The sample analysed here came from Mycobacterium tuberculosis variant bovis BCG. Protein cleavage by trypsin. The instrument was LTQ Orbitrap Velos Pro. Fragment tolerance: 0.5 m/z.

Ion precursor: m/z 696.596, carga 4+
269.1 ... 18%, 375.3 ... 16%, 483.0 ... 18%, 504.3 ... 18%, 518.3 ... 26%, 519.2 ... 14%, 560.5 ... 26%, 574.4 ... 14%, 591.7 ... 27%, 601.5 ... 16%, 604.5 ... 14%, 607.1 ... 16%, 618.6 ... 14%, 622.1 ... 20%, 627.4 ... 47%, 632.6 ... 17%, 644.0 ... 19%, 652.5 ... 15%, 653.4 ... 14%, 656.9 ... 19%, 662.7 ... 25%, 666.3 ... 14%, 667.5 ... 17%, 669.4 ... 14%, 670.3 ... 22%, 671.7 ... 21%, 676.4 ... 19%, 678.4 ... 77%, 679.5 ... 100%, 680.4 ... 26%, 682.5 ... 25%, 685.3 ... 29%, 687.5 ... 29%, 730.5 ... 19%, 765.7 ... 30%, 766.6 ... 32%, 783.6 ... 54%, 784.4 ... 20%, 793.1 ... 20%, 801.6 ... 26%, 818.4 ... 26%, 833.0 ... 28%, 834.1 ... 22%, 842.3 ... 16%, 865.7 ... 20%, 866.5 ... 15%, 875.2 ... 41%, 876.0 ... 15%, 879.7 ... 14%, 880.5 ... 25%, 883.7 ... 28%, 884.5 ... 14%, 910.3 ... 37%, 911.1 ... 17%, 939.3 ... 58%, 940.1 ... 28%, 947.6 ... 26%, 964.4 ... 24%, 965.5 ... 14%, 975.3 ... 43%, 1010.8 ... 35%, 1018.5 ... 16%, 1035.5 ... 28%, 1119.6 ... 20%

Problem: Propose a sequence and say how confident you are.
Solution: ATEYNNAAEAFAAQLVTAEQSVEDLK [0.90]

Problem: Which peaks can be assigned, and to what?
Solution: 783.6 b15++, 627.4 b12++, 975.3 y18++, 875.2 y16++, 910.3 y17++ or b18-H2O++, 1010.8 y19++, 833.0 b16++, 883.7 b17++, 1035.5 b10, 947.6 y8, 801.6 y15++, 560.5 y10++, 818.4 y7, 964.4 b9, 1119.6 y10, 676.4 b6-NH3, 730.5 y13++, 504.3 y4, 1018.5 y9, 375.3 y3, 965.5 b9 isotope

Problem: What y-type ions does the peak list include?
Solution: y3, y4, y7, y8, y9, y10, y13, y15, y16, y18 and y19.

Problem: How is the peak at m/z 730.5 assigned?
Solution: m/z 730.5 is assigned as y13++, that is, the last 13 residues (QLVTAEQSVEDLK), charge 2+.

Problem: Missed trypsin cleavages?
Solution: Missed cleavages: none.